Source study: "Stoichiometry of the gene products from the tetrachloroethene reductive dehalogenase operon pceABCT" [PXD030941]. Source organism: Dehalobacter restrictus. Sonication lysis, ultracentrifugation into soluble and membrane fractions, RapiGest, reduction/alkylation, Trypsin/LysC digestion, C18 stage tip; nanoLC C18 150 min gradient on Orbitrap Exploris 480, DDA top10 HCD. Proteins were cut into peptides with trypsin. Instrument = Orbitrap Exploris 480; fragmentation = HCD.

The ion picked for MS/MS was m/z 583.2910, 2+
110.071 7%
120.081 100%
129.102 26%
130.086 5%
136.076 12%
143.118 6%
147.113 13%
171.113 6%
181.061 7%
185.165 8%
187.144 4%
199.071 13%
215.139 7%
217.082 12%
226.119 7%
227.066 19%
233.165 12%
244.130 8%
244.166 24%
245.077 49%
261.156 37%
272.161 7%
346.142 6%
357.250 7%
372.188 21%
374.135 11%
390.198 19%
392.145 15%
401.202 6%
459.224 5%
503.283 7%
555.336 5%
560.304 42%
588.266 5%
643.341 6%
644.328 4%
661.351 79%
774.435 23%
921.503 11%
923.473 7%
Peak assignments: 147.113 -> y1 +K, 261.156 -> y2 +N, 390.198 -> y3 +E, 503.283 -> y4 +I, 560.304 -> y5 +G, 661.351 -> y6 +T, 774.435 -> y7 +L, 921.503 -> y8 +F, 245.077 -> b2 +ED, 392.145 -> b3 +F, 129.102 -> y1-H2O, 130.086 -> y1-NH3, 244.130 -> y2-NH3, 372.188 -> y3-H2O, 643.341 -> y6-H2O, 644.328 -> y6-NH3, 227.066 -> b2-H2O, 374.135 -> b3-H2O, 588.266 -> b5-H2O, 217.082 -> a2, 143.118 -> int GI-CO, 171.113 -> int GI, 187.144 -> int LT-CO, 215.139 -> int LT, 272.161 -> int LTG, 401.202 -> int TGIE, 120.081 -> immonium F
Peptide matches:
* EDFLTGIENK - 99%
Elemental formula: C51H80N12O19
Error: +1.0 ppm
Share of listed intensity explained: 82%
Cleavages seen: 8 of 9
Protein: Acetylornithine aminotransferase (argD, A0A857DKM6)
Protein positions: 309-318
Neutral mass: 1164.567 Da
Residues whose order the peaks leave open: E1-D2